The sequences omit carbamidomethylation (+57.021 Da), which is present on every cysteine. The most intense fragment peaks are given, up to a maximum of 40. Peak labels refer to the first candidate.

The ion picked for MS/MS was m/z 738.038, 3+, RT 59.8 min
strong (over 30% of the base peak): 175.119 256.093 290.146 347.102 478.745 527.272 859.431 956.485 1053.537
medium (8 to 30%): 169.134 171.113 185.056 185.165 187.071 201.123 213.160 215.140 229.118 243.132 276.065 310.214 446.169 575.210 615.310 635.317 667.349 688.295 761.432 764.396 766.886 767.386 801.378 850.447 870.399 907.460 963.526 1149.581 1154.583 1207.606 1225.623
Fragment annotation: 175.119 y1 | 290.146 y2 | 615.310 y5 | 859.431 y7 | 956.485 y8 | 478.745 y8++ | 1053.537 y9 | 527.272 y9++ | 1154.583 y10 | 1225.623 y11 | 276.065 b2 | 347.102 b3 | 446.169 b4 | 575.210 b5 | 688.295 b6 | 801.378 b7 | 1207.606 y11-H2O | 870.399 b8-H2O | 171.113 internal AV | 201.123 internal LS | 215.140 internal EI-CO | 229.118 internal VE | 243.132 internal EI | 667.349 internal PPFPLD
Candidate peptides:
1) DCAVEILSVATPPPFPLDDR (prob. 99%)
Formula: C98H154N24O32S
Calculated mass: 2211.0882 Da
Matched intensity: 72%
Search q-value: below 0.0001
Protein: Aspartate--tRNA(Asp/Asn) ligase (aspS, Q0RRF5)
Species: Frankia alni
Measured neutral mass: 2211.092 Da
Stretches of unproven order: D1-C2, S8-V9, P14-F15, P16-D18

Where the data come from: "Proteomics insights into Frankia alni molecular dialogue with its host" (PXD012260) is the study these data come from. The specimen is from Frankia alni ACN14a. Conditions of this sample: strain: ACN14a. Proteins were cut into peptides with trypsin. Spectrometer: Q Exactive.